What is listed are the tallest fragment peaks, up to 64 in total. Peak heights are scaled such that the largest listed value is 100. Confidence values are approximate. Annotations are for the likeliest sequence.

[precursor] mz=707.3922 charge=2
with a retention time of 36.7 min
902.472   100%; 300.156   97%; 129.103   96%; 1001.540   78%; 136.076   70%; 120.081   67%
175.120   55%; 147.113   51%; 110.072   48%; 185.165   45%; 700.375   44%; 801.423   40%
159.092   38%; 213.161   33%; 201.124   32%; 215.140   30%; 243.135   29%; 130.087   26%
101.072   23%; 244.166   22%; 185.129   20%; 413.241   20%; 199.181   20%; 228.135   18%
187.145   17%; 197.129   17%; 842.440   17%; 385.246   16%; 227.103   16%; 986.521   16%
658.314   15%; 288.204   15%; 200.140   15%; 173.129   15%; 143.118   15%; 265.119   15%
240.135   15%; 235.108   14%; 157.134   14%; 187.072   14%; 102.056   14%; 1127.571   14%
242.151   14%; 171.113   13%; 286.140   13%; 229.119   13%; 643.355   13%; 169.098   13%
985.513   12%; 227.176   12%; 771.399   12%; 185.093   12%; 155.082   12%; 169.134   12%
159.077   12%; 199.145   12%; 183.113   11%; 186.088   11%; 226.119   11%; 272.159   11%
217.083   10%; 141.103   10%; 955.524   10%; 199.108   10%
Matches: unknown

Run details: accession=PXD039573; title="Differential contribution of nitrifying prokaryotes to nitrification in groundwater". The sample: material: groundwater filter biomass (0.2 µm); setting: karstic carbonate rock aquifer groundwater; extract: phenol-chloroform protein extract, in-gel tryptic digest. The proteins were cleaved with trypsin. Instrument: Q Exactive HF, HCD.